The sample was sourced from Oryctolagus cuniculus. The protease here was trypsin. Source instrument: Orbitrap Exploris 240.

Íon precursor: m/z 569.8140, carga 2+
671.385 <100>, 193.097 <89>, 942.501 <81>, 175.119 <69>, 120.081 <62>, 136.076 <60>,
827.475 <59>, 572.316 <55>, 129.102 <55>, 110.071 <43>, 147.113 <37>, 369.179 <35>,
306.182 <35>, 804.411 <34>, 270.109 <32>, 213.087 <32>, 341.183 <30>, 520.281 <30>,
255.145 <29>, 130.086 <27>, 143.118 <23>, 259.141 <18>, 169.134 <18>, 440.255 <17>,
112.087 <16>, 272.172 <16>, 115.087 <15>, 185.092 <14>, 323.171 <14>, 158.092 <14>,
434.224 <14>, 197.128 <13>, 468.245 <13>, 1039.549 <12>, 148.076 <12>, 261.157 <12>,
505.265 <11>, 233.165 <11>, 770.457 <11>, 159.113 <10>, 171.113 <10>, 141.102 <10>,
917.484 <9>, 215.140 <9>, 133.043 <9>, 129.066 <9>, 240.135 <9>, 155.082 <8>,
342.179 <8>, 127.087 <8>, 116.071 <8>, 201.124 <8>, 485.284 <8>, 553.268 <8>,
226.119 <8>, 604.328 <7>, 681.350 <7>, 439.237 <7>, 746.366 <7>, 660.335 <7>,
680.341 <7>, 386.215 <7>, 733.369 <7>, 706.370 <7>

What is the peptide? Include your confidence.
{"VPDGVVSVNPR": "very high, 99%"}

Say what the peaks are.
671.385	y(6)
942.501	y(9)
175.119	y(1)
827.475	y(8)
572.316	y(5)
369.179	b(4)
270.109	internal PDG
341.183	a(4)
520.281	y(10)(2+)
255.145	y(2)-NH3
169.134	a(2)
112.087	imm. R-NH3
272.172	y(2)
158.092	y(1)-NH3
197.128	b(2)
468.245	b(5)
1039.549	y(10)
770.457	y(7)
485.284	y(4)
386.215	y(3)

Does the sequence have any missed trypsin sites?
No missed cleavages.